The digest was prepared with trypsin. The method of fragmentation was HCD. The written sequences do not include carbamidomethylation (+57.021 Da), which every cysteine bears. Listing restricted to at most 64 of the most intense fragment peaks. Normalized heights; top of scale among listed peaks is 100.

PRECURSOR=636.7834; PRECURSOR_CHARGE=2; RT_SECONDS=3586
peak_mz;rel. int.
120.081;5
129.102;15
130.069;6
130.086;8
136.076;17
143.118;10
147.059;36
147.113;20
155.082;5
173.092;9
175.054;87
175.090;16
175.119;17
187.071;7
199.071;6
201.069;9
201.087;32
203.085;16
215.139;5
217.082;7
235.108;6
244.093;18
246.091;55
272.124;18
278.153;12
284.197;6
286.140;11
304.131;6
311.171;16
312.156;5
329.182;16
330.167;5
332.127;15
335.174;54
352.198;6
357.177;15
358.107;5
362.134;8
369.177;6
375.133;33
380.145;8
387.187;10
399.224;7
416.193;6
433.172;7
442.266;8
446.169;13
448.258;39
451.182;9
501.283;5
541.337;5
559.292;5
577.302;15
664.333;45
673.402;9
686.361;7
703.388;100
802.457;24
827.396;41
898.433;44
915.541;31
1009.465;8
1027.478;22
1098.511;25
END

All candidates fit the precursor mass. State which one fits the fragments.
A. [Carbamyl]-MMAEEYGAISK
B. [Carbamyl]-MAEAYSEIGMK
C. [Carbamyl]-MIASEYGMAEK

B

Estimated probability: 99%
Peak assignments:
m/z 147.113: y1
m/z 278.153: y2
m/z 335.174: y3
m/z 448.258: y4
m/z 577.302: y5
m/z 664.333: y6
m/z 827.396: y7
m/z 898.433: y8
m/z 1027.478: y9
m/z 1098.511: y10
m/z 175.054: b1
m/z 246.091: b2
m/z 375.133: b3
m/z 446.169: b4
m/z 129.102: y1-18
m/z 130.086: y1-17
m/z 559.292: y5-18
m/z 1009.465: y9-18
m/z 147.059: a1
m/z 173.092: int. AE-28
m/z 199.071: int. SE-18
m/z 201.087: int. AE
m/z 217.082: int. SE
m/z 235.108: int. AY
m/z 272.124: int. AEA
m/z 312.156: int. SEI-18
m/z 330.167: int. SEI
m/z 362.134: int. YSE-18
m/z 380.145: int. YSE
m/z 387.187: int. SEIG
m/z 451.182: int. EAYS
m/z 136.076: immonium Y